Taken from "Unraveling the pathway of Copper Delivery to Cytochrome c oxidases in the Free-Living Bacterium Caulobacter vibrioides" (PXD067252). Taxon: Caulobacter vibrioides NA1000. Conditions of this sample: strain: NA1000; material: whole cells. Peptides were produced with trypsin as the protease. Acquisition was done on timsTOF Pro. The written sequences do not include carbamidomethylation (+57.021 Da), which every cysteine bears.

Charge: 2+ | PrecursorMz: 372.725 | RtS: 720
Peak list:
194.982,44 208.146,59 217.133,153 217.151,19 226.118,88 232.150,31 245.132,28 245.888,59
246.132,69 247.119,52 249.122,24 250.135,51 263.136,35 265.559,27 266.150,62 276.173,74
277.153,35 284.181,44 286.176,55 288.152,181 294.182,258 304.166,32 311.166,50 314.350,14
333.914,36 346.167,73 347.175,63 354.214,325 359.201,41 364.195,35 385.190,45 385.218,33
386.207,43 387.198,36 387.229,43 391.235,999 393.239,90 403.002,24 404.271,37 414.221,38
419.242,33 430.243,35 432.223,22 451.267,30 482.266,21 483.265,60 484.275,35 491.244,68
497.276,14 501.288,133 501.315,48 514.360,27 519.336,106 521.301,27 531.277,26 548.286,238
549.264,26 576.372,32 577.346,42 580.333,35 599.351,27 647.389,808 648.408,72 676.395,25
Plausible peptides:
1) PAGKPFK - 70%
2) another sequence or form - 30%
Peak annotations: 217.133 [b5-18^2+]; 226.118 [b3]; 276.173 [y2-18]; 277.153 [y2-17]; 294.182 [y2]; 354.214 [b4]; 391.235 [y3]; 430.243 [int(GKPF)]; 451.267 [b5]; 647.389 [y6]